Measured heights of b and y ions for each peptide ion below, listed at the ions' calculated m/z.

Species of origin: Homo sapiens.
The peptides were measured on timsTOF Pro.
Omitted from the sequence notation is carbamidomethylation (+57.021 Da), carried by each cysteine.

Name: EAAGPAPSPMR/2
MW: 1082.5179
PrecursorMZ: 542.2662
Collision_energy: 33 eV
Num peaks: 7
329.146 56 b4
403.212 38 y3
587.297 100 y5
658.334 47 y6
755.387 61 y7
812.408 66 y8
883.445 35 y9

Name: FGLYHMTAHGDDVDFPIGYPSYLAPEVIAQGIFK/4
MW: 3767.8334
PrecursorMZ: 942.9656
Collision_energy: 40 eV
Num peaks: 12
551.319 100 y10 2+
592.345 81 y5
618.303 94 b5
776.466 62 y7
816.953 99 y15 2+
853.867 50 b15 2+
875.535 46 y8
902.393 65 b16 2+
987.446 32 b18 2+
1101.630 49 y10
1172.667 25 y11
1242.552 21 b22 2+

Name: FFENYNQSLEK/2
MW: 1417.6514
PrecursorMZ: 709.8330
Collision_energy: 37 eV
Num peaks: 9
295.144 16 b2
424.187 88 b3
476.271 50 y4
538.230 81 b4
604.330 63 y5
718.373 100 y6
881.436 36 y7
995.479 93 y8
1124.522 52 y9

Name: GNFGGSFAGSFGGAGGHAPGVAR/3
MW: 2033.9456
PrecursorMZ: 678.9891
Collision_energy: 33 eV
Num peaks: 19
411.222 96 y9 2+
433.183 86 b5
475.252 77 y11 2+
499.299 75 y5
570.336 49 y6
577.297 99 y13 2+
620.813 52 y14 2+
649.323 97 y15 2+
684.842 85 y16 2+
707.395 41 y7
738.321 56 b8
758.376 86 y17 2+
764.416 50 y8
821.438 57 y9
858.914 100 y20 2+
892.475 53 y10
949.496 8 y11
1006.518 43 y12
1297.640 55 y15

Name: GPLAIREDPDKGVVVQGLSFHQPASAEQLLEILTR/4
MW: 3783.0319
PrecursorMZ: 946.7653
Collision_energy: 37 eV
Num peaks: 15
502.335 87 y4
631.377 52 y5
674.865 92 b13 2+
724.399 95 b14 2+
737.430 68 b7
744.461 54 y6
852.457 96 b8
853.465 48 y15 2+
857.545 66 y7
1040.065 85 b20 2+
1055.568 59 y19 2+
1064.537 48 b10
1172.624 100 b22 2+
1296.711 37 y24 2+
1348.722 53 b13

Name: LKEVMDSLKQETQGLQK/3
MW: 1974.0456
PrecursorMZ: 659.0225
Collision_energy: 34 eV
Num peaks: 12
371.229 100 b3
445.277 87 y4
630.351 90 y11 2+
674.383 78 y6
716.365 53 b6
802.919 58 y14 2+
803.397 33 b7
803.426 79 y7
916.481 8 b8
931.484 36 y8
931.488 48 y16 2+
1059.579 27 y9

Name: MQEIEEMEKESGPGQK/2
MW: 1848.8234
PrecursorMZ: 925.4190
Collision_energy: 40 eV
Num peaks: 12
389.149 100 b3
486.267 54 y5
502.233 10 b4
573.299 64 y6
702.342 49 y7
760.318 66 b6
830.437 97 y8
959.479 41 y9
1020.401 10 b8
1219.562 56 y11
1348.605 61 y12
1461.689 55 y13

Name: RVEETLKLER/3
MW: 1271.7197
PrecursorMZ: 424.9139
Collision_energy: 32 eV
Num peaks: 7
304.162 72 y2
385.219 68 b3
417.246 100 y3
514.262 34 b4
545.341 65 y4
615.310 58 b5
728.394 54 b6

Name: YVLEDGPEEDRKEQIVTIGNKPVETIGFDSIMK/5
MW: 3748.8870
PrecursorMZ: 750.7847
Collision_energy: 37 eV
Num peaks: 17
278.153 62 y2
391.237 62 y3
478.269 12 y4
505.266 38 b4
593.296 34 y5
668.844 100 y12 2+
774.367 61 b7
797.386 40 y7
818.424 6 y15 2+
910.470 83 y8
925.490 78 y17 2+
975.024 40 y18 2+
1011.518 26 y9
1086.545 86 b19 2+
1140.561 32 y10
1336.682 29 y12
1420.719 66 b25 2+